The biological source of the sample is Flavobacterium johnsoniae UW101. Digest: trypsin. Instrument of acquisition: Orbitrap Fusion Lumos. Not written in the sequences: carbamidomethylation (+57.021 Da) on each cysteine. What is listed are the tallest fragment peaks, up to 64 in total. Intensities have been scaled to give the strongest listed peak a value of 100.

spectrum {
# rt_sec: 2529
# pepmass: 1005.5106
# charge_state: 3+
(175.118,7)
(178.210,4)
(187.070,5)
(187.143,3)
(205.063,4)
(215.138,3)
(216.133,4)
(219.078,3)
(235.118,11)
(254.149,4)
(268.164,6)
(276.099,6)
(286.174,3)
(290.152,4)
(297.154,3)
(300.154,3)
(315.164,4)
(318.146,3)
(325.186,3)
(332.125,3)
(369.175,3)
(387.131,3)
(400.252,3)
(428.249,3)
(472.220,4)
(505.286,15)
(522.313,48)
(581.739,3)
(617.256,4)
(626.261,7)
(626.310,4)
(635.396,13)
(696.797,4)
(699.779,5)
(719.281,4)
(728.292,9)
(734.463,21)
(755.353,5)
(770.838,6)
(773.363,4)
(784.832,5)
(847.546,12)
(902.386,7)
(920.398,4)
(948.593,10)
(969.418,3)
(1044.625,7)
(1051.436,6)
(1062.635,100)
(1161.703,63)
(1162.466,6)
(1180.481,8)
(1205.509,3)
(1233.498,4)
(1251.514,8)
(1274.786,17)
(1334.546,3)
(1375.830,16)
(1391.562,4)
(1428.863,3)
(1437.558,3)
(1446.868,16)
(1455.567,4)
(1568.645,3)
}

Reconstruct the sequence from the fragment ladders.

For precursor m/z 1005.5106 and charge 3+: neutral mass 3013.510 Da.

Reading the y ions from the C-terminus, with water plus a proton (19.018) as the start:
y1 175.118: +156.100 = R
y(n) 522.313: +347.195 = an unread stretch
y(n) 635.396: +113.083 = L/I
y(n) 734.463: +99.067 = V
y(n) 847.546: +113.083 = L/I
y(n) 948.593: +101.047 = T
y(n) 1062.635: +114.042 = perhaps N, or G + G
y(n) 1161.703: +99.068 = V
y(n) 1274.786: +113.083 = L/I
y(n) 1375.830: +101.044 = T
y(n) 1446.868: +71.038 = A
Spacing between the final y ion and MH+: 1567.65 = an unread stretch

b series (read from the N-terminus; start 1.007, a proton):
b(n) 187.070: +186.063 = tentatively W, or A + D, or E + G, order unknown
b(n) 300.154: +113.084 = L/I
b(n) 773.363: +473.209 = an unread stretch
b(n) 920.398: +147.035 = M(+15.99)
b(n) 1051.436: +131.038 = M
b(n) 1180.481: +129.045 = E
b(n) 1251.514: +71.033 = A
b(n) 1455.567: +204.053 = tentatively G + M(+15.99), order unknown
b(n) 1568.645: +113.078 = L/I

The steps fix <gap 186.063>L<gap 473.209>M[Oxidation]MEA<gap 204.053>LATLV<gap 114.042>TLVL<gap 347.195>R, where a mass stands for residues that they leave open. Mass does not tell L from I, so L stands for either.

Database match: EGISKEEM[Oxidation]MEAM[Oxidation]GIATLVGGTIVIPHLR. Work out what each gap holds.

EG weighs 186.064, for the gap of 186.063.
SKEE weighs 473.212, for the gap of 473.209.
M[Oxidation]G weighs 204.057, for the gap of 204.053.
GG weighs 114.043, for the gap of 114.042.
PHL weighs 347.196, for the gap of 347.195.
Peptide mass: 3013.529 Da (calculated).

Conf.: 98%
Fragment assignments: y10 at 1062.635, y11 at 1161.703, y4 at 522.313, y6 at 734.463, y12 at 1274.786, y13 at 1375.830, y14 at 1446.868, y4-NH3 at 505.286, y5 at 635.396, y7 at 847.546, internal PH at 235.118, y8 at 948.593, b13^2+ at 728.292, b11 at 1251.514, b10 at 1180.481, b11^2+ at 626.261, y10-H2O at 1044.625, y1 at 175.118, b8-H2O at 902.386, internal IAT-H2O at 268.164, b10-H2O at 1162.466, internal AM[Oxidation]G at 276.099, b9 at 1051.436, b7-H2O at 755.353, b12^2+ at 699.779, b2 at 187.070, b14^2+ at 784.832, internal SK at 216.133, b11-H2O at 1233.498, b7 at 773.363, internal M[Oxidation]G at 205.063, b13 at 1455.567, b6-H2O at 626.310, b13-H2O^2+ at 719.281, b8 at 920.398, internal VGGT at 315.164, b11-H2O^2+ at 617.256, b10-H2O^2+ at 581.739, b4-H2O at 369.175, internal TL-CO at 187.143, internal M[Oxidation]GI at 318.146, internal TL at 215.138, y14-H2O at 1428.863, b14 at 1568.645, b13-H2O at 1437.558, b3 at 300.154, internal AM[Oxidation] at 219.078, internal IAT at 286.174, b12-CH4SO at 1334.546, internal MEA at 332.125